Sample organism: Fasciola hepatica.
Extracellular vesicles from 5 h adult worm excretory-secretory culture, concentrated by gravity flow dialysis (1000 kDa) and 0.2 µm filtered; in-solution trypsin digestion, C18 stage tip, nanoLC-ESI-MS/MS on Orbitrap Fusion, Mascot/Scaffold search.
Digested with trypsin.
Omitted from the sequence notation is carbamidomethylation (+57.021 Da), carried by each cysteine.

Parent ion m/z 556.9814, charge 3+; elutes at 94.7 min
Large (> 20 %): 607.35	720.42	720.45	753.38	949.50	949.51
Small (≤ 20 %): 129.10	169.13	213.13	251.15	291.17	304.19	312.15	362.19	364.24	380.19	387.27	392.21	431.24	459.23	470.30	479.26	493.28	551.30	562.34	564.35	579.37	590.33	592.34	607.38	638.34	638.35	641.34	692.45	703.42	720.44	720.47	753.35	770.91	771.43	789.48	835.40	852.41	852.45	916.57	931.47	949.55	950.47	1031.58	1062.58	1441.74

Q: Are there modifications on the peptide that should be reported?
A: None to report.

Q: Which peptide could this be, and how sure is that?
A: KVEIHLPVDFVTGSK - 0.99

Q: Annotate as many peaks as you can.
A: 129.10 -> y1-H2O; 251.15 -> int. IH; 291.17 -> y3; 304.19 -> b5(2+); 364.24 -> int. IHL; 392.21 -> y4; 470.30 -> b4; 479.26 -> int. VEIH; 493.28 -> int. EIHL; 551.30 -> p-NH3(3+); 590.33 -> b5-NH3; 607.35 -> b5; 638.35 -> y6; 692.45 -> a6; 703.42 -> b6-NH3; 720.44 -> b6; 753.38 -> y7; 770.91 -> y14(2+); 835.40 -> y8-NH3; 852.45 -> y8; 916.57 -> b8; 931.47 -> y9-H2O; 949.50 -> y9; 1031.58 -> b9; 1062.58 -> y10; 1441.74 -> y13

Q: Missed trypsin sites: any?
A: missed=1; after K1.